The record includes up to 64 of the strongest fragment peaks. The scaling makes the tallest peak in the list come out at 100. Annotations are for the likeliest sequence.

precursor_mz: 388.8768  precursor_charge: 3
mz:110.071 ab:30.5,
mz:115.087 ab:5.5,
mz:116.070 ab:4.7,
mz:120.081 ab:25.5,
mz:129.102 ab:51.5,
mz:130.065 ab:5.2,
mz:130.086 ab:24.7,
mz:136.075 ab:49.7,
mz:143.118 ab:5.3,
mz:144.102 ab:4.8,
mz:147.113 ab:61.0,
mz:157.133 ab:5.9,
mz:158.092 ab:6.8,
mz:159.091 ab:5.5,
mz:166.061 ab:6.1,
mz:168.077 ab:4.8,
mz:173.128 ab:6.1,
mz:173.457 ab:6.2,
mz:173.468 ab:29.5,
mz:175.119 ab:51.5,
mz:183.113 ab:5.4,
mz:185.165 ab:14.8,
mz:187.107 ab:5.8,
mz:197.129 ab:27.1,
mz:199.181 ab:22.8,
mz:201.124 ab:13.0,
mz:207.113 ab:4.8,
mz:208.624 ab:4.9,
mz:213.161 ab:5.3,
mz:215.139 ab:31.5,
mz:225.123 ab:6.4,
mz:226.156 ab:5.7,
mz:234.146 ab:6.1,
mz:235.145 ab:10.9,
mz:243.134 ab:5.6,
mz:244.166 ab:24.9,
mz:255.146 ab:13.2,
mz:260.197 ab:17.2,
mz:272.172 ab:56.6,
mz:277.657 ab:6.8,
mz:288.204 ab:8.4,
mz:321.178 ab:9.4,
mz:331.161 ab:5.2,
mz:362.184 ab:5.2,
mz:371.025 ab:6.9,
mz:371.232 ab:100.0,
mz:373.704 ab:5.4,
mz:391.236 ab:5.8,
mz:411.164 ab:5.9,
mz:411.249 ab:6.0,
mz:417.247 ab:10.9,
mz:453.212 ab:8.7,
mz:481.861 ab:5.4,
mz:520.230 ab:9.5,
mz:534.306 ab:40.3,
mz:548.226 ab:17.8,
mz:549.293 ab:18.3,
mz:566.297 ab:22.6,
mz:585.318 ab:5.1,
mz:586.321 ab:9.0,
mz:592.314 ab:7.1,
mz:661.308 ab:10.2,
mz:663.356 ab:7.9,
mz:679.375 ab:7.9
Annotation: y1 +K (147.113) | y2 +P (244.166) | y3 +F (391.236) | b4 (411.164) | b5 +H (548.226) | b6 +L (661.308) | b6^2 (331.161) | y1-18 (129.102) | y1-17 (130.086) | y2-18 (226.156) | a5 (520.230) | Imm-H (110.071) | Imm-F (120.081)
What it could be:
- [Formyl]-TSHGHLIFPK: 55%
- TS[Formyl]HGHLIFPK: 20%
- T[Formyl]SHGHLIFPK: 10%
Species: Homo sapiens

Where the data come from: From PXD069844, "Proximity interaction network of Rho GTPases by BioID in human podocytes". Material from Homo sapiens was analysed. Conditions of this sample: material: immortalized podocytes, streptavidin pulldown; treatment: BioID bait Rac1; genotype: nucleotide-free mutant. Enzyme used for proteolysis: trypsin. MS/MS acquired on Orbitrap Fusion.